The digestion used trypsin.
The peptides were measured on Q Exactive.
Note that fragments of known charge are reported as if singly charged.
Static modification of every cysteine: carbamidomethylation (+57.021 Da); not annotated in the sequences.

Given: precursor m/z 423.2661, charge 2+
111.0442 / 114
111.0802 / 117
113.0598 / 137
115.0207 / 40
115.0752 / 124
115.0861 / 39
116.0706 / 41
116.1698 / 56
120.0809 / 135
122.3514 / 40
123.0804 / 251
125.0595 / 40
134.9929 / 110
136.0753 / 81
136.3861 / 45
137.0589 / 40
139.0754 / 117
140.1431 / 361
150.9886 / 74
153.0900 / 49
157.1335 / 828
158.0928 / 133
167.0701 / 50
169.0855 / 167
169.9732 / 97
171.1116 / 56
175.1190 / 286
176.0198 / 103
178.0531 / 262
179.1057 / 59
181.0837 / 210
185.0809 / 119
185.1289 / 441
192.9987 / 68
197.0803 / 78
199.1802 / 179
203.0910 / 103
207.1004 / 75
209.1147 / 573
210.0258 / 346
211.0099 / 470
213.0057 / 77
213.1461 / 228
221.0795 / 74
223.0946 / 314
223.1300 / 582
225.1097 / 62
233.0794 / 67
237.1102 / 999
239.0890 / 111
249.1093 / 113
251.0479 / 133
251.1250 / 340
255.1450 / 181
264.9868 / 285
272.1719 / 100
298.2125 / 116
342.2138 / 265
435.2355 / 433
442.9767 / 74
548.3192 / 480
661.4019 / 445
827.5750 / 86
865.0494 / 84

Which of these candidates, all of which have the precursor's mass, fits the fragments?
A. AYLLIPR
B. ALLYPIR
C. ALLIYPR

ALLIYPR, candidate C.

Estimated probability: 98%
Annotation: 136.0753 immonium Y, 157.1335 a2, 158.0928 y1-NH3, 175.1190 y1, 185.1289 b2, 255.1450 y2-NH3, 272.1719 y2, 298.2125 b3, 435.2355 y3, 548.3192 y4, 661.4019 y5